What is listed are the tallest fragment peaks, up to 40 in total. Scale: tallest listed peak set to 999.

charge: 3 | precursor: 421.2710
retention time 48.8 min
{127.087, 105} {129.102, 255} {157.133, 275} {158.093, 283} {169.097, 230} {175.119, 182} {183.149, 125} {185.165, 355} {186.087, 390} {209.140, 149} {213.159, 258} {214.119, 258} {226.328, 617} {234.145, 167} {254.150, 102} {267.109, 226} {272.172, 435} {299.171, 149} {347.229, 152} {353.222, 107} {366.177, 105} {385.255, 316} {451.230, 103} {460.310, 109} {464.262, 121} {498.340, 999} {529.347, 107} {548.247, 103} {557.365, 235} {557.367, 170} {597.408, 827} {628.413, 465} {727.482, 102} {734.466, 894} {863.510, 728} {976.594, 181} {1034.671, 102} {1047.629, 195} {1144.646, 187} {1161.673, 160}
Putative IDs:
1. AGVHVKLPLLSK | 90%
Modified residues: none | Chemical formula: C59H104N16O14 | Calculated monoisotopic mass: 1260.7918 Da | Error: -0.5 ppm | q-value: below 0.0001 | Protein match: Creatine kinase U-type, mitochondrial (Ckmt1, P25809) | Neutral mass: 1260.791 Da | Order not shown by the fragments: A1-V3, H4-V5, K6-L7, S11-K12
Assignments: y(2) = 234.15, y(3) = 347.23, y(4) = 460.31, y(5) = 557.37, y(9) = 1034.67, b(5) = 464.26, b(7) 2+ = 353.22, y(1)-H2O = 129.10

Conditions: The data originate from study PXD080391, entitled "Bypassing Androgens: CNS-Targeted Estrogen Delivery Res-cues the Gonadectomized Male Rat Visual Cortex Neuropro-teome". The origin of the sample is Rattus norvegicus. Sample conditions: strain: Brown Norway; material: visual cortex; treatment: orchiectomy. For digestion, trypsin was used. The mass spectrometer was Orbitrap Exploris 480.